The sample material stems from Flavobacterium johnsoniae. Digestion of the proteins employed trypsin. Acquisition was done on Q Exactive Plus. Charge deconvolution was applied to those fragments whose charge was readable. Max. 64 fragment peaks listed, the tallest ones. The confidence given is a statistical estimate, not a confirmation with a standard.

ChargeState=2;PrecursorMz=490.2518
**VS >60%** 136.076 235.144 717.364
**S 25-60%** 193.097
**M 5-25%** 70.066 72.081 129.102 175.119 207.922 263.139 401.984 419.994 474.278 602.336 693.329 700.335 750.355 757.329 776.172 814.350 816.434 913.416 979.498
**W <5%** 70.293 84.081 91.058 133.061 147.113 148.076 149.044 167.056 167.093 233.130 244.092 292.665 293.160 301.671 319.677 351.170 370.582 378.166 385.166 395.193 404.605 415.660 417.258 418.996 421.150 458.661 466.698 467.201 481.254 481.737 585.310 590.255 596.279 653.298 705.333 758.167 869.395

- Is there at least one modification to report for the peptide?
  None.

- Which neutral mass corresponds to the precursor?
  From (m/z − 1.00728) × 2 we get 978.489 Da.

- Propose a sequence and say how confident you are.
  YVDQGGGKR
Posterior probability: 99%

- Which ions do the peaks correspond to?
  y7 (717.364), a2 (235.144), imm Y (136.076), y6 (602.336), y5 (474.278), precursor (979.498), b2 (263.139), y8 (816.434), imm V (72.081), y1 (175.119), y7-NH3 (700.335), b3 (378.166), y6-NH3 (585.310), imm K-NH3 (84.081), y6++ (301.671), y4 (417.258), y6-NH3++ (293.160), internal DQ (244.092), precursor-NH3++ (481.737)

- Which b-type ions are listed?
  b2 and b3.

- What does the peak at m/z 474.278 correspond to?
  m/z 474.278: y5, the last 5 residues (GGGKR), charge 1+.

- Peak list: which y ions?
  y1, y4, y5, y6, y7 and y8.

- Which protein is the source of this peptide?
  Ribonucleoside-diphosphate reductase (SAMN05444388_11141, A0A1M5T9S9), residues 284 to 292 (other genes whose proteins hold it: 1).